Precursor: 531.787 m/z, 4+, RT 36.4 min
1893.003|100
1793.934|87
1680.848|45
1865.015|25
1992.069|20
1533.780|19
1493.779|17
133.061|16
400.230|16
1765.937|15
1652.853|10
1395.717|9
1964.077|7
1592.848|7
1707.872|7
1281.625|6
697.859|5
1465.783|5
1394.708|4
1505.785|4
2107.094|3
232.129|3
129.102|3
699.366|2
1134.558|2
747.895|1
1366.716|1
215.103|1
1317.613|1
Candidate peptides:
1. RKDPKYREWHHFLVVN	0.90
Monoisotopic mass: 2123.1177 Da
Bond coverage: 6 of 15
Organism: Bos taurus
Precursor neutral mass: 2123.119 Da
Residues the ladder does not order: R1-D3, P4-H11
Peak annotations: 1893.003 b14+, 1793.934 b13+, 1680.848 b12+, 1865.015 a14+, 1992.069 b15+, 1533.780 b11+, 133.061 y1+, 400.230 b3+, 1765.937 a13+, 1652.853 a12+, 1964.077 a15+, 1707.872 y13-NH3+, 1505.785 a11+, 232.129 y2+, 215.103 y2-NH3+

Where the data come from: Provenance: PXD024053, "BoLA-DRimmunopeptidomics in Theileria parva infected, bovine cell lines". Organism: Bos taurus. Take into account that no protease digestion was applied to these peptides.